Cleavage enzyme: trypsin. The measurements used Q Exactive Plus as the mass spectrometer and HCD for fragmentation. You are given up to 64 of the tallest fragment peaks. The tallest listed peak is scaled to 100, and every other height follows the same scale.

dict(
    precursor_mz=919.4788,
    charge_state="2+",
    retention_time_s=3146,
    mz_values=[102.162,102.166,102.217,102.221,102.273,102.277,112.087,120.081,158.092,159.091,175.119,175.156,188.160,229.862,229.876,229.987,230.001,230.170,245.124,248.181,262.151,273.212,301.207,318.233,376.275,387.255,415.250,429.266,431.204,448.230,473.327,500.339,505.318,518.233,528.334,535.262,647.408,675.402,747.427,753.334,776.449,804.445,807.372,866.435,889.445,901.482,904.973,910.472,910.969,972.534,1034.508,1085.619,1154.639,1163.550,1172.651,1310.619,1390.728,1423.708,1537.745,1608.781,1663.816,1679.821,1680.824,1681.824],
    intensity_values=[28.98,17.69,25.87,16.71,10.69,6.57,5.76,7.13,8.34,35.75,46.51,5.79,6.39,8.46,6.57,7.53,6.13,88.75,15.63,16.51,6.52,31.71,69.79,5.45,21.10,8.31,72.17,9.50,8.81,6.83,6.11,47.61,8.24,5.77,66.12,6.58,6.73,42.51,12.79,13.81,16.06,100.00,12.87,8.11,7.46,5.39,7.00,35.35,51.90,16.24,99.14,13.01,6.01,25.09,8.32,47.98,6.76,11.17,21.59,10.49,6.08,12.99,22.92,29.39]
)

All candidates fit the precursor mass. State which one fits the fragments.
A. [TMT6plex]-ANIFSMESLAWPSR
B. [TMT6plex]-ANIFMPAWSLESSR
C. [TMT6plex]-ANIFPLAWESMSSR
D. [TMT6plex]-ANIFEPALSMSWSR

D

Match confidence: 99%
Ions assigned: 112.087: imm R-NH3, 120.081: imm F, 158.092: y1-NH3, 159.091: imm W, 175.119: y1, 230.170: cleaved tag, 245.124: y2-NH3, 262.151: y2, 273.212: a1, 301.207: b1, 387.255: a2, 415.250: b2, 431.204: y3-NH3, 448.230: y3, 500.339: a3, 518.233: y4-NH3, 528.334: b3, 535.262: y4, 647.408: a4, 675.402: b4, 753.334: y6, 776.449: a5, 804.445: b5, 910.472: p-H2O 2+, 910.969: p-NH3 2+, 972.534: b7, 1034.508: y9, 1085.619: b8, 1154.639: b9-H2O, 1163.550: y10, 1172.651: b9, 1310.619: y11, 1390.728: b11, 1423.708: y12, 1537.745: y13